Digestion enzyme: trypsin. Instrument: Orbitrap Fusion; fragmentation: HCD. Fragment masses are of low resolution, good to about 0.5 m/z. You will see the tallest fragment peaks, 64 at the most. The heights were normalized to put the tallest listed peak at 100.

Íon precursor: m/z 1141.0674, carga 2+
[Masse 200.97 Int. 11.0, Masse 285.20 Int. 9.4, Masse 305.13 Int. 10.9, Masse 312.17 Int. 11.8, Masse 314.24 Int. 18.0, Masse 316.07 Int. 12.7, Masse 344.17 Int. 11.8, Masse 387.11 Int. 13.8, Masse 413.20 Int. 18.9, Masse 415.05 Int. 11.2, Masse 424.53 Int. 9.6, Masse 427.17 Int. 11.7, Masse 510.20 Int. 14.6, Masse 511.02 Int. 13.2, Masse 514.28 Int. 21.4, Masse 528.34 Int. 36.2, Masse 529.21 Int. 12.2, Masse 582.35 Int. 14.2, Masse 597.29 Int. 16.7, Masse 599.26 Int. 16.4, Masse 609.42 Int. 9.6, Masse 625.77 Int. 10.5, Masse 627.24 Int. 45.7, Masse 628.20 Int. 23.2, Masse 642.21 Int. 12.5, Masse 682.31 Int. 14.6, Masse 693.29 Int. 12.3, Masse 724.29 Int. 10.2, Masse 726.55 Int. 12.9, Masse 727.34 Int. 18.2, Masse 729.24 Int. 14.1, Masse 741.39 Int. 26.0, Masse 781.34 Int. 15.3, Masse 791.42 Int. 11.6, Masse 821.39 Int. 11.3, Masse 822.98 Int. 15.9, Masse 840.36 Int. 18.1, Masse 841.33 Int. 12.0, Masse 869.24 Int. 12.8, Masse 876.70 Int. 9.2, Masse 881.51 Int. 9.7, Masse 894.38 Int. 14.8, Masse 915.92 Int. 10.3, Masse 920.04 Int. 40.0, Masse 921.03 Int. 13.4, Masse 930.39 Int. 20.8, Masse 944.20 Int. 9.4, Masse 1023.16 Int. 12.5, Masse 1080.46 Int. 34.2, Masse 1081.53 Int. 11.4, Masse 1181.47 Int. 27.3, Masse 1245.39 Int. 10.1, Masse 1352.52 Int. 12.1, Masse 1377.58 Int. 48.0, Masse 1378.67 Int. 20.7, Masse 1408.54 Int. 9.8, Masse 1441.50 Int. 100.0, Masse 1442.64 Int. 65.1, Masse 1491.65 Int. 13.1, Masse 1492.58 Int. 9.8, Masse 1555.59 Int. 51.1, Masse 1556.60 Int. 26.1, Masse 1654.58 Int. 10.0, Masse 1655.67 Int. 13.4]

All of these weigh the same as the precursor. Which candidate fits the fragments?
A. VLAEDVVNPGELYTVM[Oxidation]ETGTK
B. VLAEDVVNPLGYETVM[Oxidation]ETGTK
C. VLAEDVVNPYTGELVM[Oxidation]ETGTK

C. Matching b and y ions: 11 for A, 11 for B and 15 for C.

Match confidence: 0.99
Assigned peaks: {"y13": 1441.50, "y13 13C": 1442.64, "y14": 1555.59, "b6": 627.24, "b5": 528.34, "y10": 1080.46, "y11": 1181.47, "y14 13C": 1556.60, "b6 13C": 628.20, "b4": 413.20, "b8": 840.36, "a6": 599.26, "y7": 781.34, "y8": 894.38, "y6": 682.31, "b5-H2O": 510.20, "y11-H2O++": 582.35, "b5 13C": 529.21, "b8 13C": 841.33, "y10 13C": 1081.53, "y3": 305.13}